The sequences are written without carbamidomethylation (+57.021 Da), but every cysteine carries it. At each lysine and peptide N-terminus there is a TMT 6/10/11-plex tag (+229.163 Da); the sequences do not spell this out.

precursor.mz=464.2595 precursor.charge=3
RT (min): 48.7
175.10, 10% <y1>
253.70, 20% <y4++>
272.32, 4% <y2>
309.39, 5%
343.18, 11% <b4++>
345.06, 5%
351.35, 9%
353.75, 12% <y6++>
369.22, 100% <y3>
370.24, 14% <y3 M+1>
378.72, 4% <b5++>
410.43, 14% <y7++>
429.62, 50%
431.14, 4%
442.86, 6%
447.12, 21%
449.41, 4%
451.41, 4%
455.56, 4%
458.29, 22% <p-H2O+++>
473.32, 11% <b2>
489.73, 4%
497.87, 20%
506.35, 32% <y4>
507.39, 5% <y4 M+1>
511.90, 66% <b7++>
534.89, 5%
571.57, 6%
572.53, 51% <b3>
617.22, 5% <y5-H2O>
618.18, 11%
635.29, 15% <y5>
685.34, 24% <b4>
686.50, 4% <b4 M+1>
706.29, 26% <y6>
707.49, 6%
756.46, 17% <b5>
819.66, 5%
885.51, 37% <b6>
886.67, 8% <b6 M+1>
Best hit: DQVLAEHPPR
Confidence in the match: confident
Other possibilities: none in contention
Modifications: only the fixed ones
Precursor mass error: -0.1 ppm
Bond coverage: 8 of 9
From protein: AMP-activated protein kinase glycogen-binding domain-containing protein (PAPYR_6562, A0ABQ8UGH8)
Taxon: Paratrimastix pyriformis
Residues whose order the peaks leave open: D1-Q2

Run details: Taxon: Paratrimastix pyriformis. Proteolysis: trypsin. Fragmentation: CID; instrument: Orbitrap Fusion. Low-resolution MS/MS; allow 0.5 m/z on fragment masses.